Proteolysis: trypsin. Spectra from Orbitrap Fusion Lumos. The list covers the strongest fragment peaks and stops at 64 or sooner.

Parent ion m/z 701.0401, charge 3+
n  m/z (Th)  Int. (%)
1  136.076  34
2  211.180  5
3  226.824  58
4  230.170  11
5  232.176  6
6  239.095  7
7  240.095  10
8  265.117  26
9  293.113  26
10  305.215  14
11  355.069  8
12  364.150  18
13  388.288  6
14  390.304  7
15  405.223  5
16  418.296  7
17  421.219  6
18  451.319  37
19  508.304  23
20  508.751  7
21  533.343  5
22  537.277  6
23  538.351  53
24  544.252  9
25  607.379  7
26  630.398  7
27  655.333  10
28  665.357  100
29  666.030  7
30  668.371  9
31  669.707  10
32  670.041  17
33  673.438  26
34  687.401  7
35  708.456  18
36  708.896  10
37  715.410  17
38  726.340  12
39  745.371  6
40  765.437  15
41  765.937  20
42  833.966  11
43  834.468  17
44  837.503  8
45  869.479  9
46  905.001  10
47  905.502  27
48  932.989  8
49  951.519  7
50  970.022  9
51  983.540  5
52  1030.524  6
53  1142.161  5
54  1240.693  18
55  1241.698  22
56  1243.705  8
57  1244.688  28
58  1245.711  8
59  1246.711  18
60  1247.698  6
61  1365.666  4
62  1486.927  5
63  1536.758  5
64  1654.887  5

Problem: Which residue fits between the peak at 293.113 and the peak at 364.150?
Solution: Gap 71.037: alanine (A), residue mass 71.037.

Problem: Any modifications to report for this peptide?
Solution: Yes, it has a TMTpro tag on K15.

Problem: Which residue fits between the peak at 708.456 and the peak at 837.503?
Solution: Subtraction gives 129.047, which matches the residue mass of glutamate (E) (129.043).

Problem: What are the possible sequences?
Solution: YEAAHLRPYYEGLSK(+304.21) (prob. 99%)

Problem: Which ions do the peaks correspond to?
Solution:
136.076  imm(Y)
265.117  a2
293.113  b2
305.215  intact tag
364.150  b3
421.219  b7++
451.319  y1
538.351  y2
708.456  y4
708.896  y9++
765.437  y10++
765.937  y10++ M+1
833.966  y11++
834.468  y11++ M+1
837.503  y5
869.479  y12++
905.001  y13++
983.540  y6-NH3

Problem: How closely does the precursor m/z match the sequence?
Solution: The error is +0.9 ppm, given a calculated m/z of 701.0394.

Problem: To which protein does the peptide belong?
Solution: ABC-type Dipeptide transport protein, periplasmic (dppA, Q6MQU9), residues 126 to 140.